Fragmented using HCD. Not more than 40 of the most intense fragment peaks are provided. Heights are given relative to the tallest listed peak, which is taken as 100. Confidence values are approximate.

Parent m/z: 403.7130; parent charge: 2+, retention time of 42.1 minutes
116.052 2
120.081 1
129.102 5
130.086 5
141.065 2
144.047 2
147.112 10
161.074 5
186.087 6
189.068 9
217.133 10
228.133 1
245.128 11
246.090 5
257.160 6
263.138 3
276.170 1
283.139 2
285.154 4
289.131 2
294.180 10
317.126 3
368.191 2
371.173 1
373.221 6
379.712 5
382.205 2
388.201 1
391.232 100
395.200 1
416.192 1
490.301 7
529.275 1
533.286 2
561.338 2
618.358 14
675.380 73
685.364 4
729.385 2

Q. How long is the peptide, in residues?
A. Residues: 8.

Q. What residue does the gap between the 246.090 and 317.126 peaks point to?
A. The distance between the peaks is 71.036, which fits the residue mass of alanine (A), 71.037.

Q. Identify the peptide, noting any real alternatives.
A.
#1 MGGAVPFK 99%

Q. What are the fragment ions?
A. imm F = 120.081, y1-H2O = 129.102, y1-NH3 = 130.086, y1 = 147.112, a2 = 161.074, int GGA = 186.087, b2 = 189.068, int PF-CO = 217.133, int GAV = 228.133, int PF = 245.128, b3 = 246.090, y2-H2O = 276.170, int GGAV = 285.154, a4 = 289.131, y2 = 294.180, b4 = 317.126, y3-H2O = 373.221, a5 = 388.201, y3 = 391.232, prec-NH3^2 = 395.200, b5 = 416.192, y4 = 490.301, y5 = 561.338, y6 = 618.358, y7 = 675.380

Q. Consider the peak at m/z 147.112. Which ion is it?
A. m/z 147.112, ion y1, the last residue (K), charge 1+.

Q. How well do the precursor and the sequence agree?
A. The calculated m/z equals 403.7151; accordingly, the error equals -5.2 ppm.